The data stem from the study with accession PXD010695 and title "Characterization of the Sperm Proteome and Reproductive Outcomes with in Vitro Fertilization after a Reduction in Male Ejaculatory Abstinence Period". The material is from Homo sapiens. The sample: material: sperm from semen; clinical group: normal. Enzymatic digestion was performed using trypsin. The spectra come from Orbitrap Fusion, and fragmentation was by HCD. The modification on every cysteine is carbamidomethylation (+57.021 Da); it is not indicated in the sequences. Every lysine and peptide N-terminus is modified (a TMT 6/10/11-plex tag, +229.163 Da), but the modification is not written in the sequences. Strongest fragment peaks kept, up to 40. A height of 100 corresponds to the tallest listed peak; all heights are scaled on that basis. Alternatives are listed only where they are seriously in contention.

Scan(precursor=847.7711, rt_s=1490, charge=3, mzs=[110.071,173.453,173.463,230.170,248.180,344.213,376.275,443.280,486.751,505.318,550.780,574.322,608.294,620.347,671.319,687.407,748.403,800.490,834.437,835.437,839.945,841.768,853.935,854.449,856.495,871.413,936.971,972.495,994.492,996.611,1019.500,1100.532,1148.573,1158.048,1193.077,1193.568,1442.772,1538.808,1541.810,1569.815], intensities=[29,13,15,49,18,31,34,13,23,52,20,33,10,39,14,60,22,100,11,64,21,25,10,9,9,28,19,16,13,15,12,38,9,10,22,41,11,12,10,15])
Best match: NVMLLPVGSADDGAHSQN[Deamidated]EK
P(correct): 0.99
Modifications: deamidation on N18
Theoretical neutral mass: 2540.2946 Da
Protein: Cytosolic non-specific dipeptidase (CNDP2, Q96KP4)
Location: 431-450
Precursor neutral mass: 2540.291 Da
Order not shown by the fragments: P6-V7, G8-D11, G13-A14
Explained peaks: 376.275 y1, 505.318 y2, 620.347 y3, 748.403 y4, 835.437 y5, 972.495 y6, 486.751 y6(2+), 550.780 y8(2+), 608.294 y9(2+), 871.413 y15(2+), 344.213 b1, 443.280 b2, 574.322 b3, 687.407 b4, 800.490 b5, 996.611 b7, 1569.815 b14, 853.935 b15(2+), 1541.810 a14, 841.768 p-H2O(3+), 110.071 imm(H), 230.170 whole tag